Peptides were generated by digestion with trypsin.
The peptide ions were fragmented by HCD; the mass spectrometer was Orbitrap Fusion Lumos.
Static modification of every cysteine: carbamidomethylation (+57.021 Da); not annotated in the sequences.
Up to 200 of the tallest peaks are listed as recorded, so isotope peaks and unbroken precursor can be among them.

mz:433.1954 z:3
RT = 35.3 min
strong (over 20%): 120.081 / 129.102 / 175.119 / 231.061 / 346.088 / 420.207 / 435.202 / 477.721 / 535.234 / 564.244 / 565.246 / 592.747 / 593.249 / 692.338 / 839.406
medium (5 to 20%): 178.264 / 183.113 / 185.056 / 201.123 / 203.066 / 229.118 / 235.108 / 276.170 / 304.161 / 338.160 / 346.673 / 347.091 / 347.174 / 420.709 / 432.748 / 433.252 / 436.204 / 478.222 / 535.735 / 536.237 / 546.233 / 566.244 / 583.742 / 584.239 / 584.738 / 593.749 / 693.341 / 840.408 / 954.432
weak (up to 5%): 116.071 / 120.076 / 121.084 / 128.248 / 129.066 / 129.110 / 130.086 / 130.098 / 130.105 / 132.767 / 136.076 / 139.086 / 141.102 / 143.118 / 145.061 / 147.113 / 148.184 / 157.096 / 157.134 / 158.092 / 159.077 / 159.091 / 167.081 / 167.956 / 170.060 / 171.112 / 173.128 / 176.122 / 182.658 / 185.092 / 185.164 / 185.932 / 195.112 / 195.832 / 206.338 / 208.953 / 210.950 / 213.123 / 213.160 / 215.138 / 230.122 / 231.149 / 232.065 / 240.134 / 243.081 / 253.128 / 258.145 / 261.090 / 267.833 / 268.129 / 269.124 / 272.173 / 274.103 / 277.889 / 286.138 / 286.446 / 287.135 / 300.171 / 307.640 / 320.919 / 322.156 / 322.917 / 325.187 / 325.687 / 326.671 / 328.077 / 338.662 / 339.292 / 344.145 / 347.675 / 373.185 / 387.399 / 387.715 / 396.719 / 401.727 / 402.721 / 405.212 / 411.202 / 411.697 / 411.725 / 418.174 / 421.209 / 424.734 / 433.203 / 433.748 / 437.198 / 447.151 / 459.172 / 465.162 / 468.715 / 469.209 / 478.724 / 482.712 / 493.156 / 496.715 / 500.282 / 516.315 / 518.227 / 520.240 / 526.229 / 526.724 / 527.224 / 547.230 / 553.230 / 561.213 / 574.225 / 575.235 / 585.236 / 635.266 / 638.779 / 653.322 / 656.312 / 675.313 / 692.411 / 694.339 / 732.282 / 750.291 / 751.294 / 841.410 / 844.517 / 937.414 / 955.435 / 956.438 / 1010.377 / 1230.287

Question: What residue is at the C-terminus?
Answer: Arginine, i.e. R.

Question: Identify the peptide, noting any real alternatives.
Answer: LDDDFKEMER (prob. 0.99)

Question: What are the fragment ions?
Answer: 564.244 y4+; 592.747 y9++; 692.338 y5+; 420.207 y6++; 346.088 internal-DDD; 435.202 y3+; 593.249 y9++ isotope; 120.081 Imm-F; 565.246 y4+ isotope; 175.119 y1+; 535.234 y8++; 231.061 internal-DD; 477.721 y7++; 839.406 y6+; 346.673 y5++; 693.341 y5+ isotope; 535.735 y8++ isotope; 201.123 a2+; 420.709 y6++ isotope; 593.749 y9++ 2nd isotope; 203.066 internal-DD-CO; 954.432 y7+; 304.161 y2+; 840.408 y6+ isotope; 276.170 internal-FK; 229.118 b2+; 546.233 y4-H2O+; 478.222 y7++ isotope; 584.239 y9-NH3++; 583.742 y9-H2O++; 436.204 y3+ isotope; 347.174 y5++ isotope; 584.738 y9-NH3++ isotope; 536.237 y8++ 2nd isotope; 347.091 internal-DDD isotope; 338.160 y5-NH3++; 675.313 y5-NH3+; 955.435 y7+ isotope; 421.209 y6++ 2nd isotope; 526.724 y8-NH3++; 459.172 b4+; 694.339 y5+ 2nd isotope; 841.410 y6+ 2nd isotope; 526.229 y8-H2O++; 158.092 y1-NH3+; 287.135 y2-NH3+; 493.156 internal-DDDF; 469.209 y7-NH3++; 405.212 internal-FKE; 240.134 internal-KE-H2O; 344.145 b3+; 527.224 y8-NH3++ isotope; 411.202 y6-H2O++; 121.084 Imm-F isotope; 478.724 y7++ 2nd isotope; 585.236 y9-NH3++ 2nd isotope; 418.174 y3-NH3+; 411.697 y6-NH3++; 518.227 internal-KEME; 347.675 y5++ 2nd isotope; 468.715 y7-H2O++; 520.240 internal-DFKE; 232.065 internal-DD isotope; 937.414 y7-NH3+; 956.438 y7+ 2nd isotope; 338.662 y5-NH3++ isotope; 553.230 b9-H2O++; 230.122 b2+ isotope; 258.145 internal-KE; 243.081 internal-EM-H2O; 261.090 internal-EM; 176.122 y1+ isotope

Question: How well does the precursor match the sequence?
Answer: The theoretical value, m/z 433.1958, yields a relative error of -1.0 ppm.

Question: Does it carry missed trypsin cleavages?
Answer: 1 missed: after K6.

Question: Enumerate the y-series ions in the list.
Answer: y1, y2, y3, y4, y5, y6, y7, y8 and y9.